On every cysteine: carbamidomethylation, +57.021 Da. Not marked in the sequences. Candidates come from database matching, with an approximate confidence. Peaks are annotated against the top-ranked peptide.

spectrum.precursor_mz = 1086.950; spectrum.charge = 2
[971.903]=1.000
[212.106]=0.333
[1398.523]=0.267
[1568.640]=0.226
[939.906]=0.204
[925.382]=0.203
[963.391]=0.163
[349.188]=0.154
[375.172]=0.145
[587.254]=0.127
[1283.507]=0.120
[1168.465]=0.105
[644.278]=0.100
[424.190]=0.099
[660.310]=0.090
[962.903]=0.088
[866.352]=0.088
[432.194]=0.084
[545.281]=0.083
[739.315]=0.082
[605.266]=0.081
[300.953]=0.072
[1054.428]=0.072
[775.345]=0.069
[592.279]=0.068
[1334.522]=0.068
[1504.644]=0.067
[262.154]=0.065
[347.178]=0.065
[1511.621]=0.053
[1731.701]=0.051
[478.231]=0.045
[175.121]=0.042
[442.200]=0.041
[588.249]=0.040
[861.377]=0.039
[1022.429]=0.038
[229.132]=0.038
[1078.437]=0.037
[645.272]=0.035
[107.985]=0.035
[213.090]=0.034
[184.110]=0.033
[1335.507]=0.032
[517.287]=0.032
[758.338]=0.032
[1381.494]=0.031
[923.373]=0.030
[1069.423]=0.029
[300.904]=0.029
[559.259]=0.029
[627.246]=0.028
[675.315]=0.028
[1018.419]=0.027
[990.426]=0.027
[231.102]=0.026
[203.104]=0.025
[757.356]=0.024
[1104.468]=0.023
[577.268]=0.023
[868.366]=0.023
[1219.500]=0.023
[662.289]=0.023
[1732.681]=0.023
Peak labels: 175.121: y(1), 262.154: y(2), 349.188: y(3), 478.231: y(4), 592.279: y(5), 739.315: y(6), 868.366: y(7), 925.382: y(8), 1054.428: y(9), 1168.465: y(10), 1283.507: y(11), 1398.523: y(12), 1511.621: y(13), 1568.640: y(14), 1731.701: y(15), 866.352: y(15)++, 923.373: y(16)++, 971.903: y(17)++, 1022.429: y(18)++, 231.102: b(2), 442.200: b(4), 605.266: b(5), 662.289: b(6), 675.315: y(6)-CH4SO, 861.377: y(8)-CH4SO, 990.426: y(9)-CH4SO, 1104.468: y(10)-CH4SO, 1219.500: y(11)-CH4SO, 1334.522: y(12)-CH4SO, 1381.494: y(12)-NH3, 1504.644: y(14)-CH4SO, 939.906: y(17)-CH4SO++, 962.903: y(17)-H2O++, 963.391: y(17)-NH3++, 213.090: b(2)-H2O, 424.190: b(4)-H2O, 587.254: b(5)-H2O, 644.278: b(6)-H2O, 757.356: b(7)-H2O, 758.338: b(7)-NH3, 203.104: a(2), 577.268: a(5), 1078.437: precursor-NH3++, 184.110: int(PN-CO), 212.106: int(PN), 375.172: int(PNY), 432.194: int(PNYG), 545.281: int(PNYGI), 660.310: int(PNYGID)
Putative peptide: ETPNYGIDDNEGEM(+15.99)NESSR
Estimated probability: 99%
Alternative assignments: none in contention
PTMs: oxidation on M14 | Species: Brochothrix thermosphacta | Precursor neutral mass: 2171.885 Da | Order not shown by the fragments: none

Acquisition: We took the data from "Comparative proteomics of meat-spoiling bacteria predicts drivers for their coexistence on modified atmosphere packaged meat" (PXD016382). The digest was prepared with trypsin. Acquired on Q Exactive HF-X with HCD.